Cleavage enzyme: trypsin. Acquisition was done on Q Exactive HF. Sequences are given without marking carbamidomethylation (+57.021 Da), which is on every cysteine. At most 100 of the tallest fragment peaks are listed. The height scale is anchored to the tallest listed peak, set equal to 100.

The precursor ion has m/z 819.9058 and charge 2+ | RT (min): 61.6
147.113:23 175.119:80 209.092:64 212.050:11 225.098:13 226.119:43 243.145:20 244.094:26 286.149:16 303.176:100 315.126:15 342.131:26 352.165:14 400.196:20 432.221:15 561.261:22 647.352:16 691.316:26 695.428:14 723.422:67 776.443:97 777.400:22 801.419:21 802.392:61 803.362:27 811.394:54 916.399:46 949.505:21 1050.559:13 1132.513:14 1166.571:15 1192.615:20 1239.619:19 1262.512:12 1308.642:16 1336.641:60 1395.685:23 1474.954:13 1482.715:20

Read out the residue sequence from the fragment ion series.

The 2+ precursor ion, m/z 819.9058, has neutral mass 1637.797 Da.

y series read C-terminus first; origin at water plus a proton (19.018):
y1 175.119: +156.101 = R
y2 303.176: +128.057 = Q
y3 432.221: +129.045 = E
y4 561.261: +129.040 = E
y(n) 916.399: +355.138 = an unresolved gap
y(n) 1239.619: +323.220 = an unresolved gap
y(n) 1482.715: +243.096 = perhaps D + Q, or E + N, or G + W (order unknown)
Delta mass, final y ion to intact peptide (MH+): 156.09 = R

b series | from N-terminus | start H+ (1.007):
b2 286.149: +285.142 = perhaps E + R, or V + W (order unknown)
b3 400.196: +114.047 = N
b(n) 723.422: +323.226 = an unresolved gap
b(n) 949.505: +226.083 = perhaps E + P (order unknown)
b(n) 1336.641: +387.136 = an unresolved gap
From: last b ion; to: whole peptide (MH+ - H2O); difference: 284.15 = perhaps Q + R (order unknown)

Given the precursor mass, the b ion at 286.149 and the y ion at 1482.715 break bonds that are 129.05 apart: E
Given the precursor mass, the b ion at 949.505 and the y ion at 561.261 break bonds that are 129.05 apart: E

Partial sequence: REN(323.226 Da)(226.083 Da)EEEQR.

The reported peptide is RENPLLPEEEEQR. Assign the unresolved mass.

Gap 323.226 -> PLL (323.221)
Gap 226.083 -> PE (226.095)
Calculated mass 1637.801 Da; observed 1637.797 Da.

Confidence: firm
Interpreted peaks: 175.119 -> y1; 244.094 -> internal EN; 286.149 -> b2; 303.176 -> y2; 400.196 -> b3; 432.221 -> y3; 561.261 -> y4; 723.422 -> b6; 811.394 -> precursor-NH3^2; 916.399 -> y7; 949.505 -> b8; 1239.619 -> y10; 1308.642 -> a11; 1336.641 -> b11; 1482.715 -> y12